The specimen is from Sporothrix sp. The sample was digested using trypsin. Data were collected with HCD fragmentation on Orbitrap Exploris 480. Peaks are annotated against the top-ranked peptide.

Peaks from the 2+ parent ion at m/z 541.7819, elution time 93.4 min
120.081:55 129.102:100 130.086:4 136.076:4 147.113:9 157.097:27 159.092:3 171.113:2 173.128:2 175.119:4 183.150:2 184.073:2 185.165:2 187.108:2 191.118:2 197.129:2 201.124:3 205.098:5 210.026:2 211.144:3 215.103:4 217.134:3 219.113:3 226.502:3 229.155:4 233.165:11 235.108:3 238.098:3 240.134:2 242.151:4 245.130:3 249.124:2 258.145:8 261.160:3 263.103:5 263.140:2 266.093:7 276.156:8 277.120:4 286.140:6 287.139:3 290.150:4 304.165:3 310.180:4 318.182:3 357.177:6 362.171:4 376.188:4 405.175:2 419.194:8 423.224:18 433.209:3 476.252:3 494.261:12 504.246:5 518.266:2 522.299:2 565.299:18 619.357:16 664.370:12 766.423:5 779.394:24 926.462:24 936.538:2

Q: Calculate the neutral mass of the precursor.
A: 1081.549 Da, calculated as (m/z − 1.00728) × 2.

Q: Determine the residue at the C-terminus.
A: Lysine, i.e. K.

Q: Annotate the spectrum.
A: {"imm(F)": 120.08, "a1": 129.10, "y1-NH3": 130.09, "y1": 147.11, "b1": 157.10, "int VA": 171.11, "int DV-CO": 187.11, "int AF-CO": 191.12, "int DV": 215.10, "int AF": 219.11, "int FD-CO": 235.11, "int VAA": 242.15, "int FE-CO": 249.12, "y2-H2O": 258.15, "int FD": 263.10, "y2": 276.16, "int FE": 277.12, "int DVA": 286.14, "int AAF": 290.15, "b2": 304.17, "int DVAA": 357.18, "int FDV": 362.17, "b3": 419.19, "y3": 423.22, "int FDVA": 433.21, "y4-H2O": 476.25, "y4": 494.26, "b4": 518.27, "y5": 565.30, "y6": 664.37, "y7": 779.39, "y8": 926.46}

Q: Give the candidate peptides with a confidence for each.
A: (+43.01)-IFDVAAFEK - 85%; another sequence or form - 15%

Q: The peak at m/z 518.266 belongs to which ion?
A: The ion at m/z 518.266 is b4, corresponding to the first 4 residues (IFDV), charge 1+.

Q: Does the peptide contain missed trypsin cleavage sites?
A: No.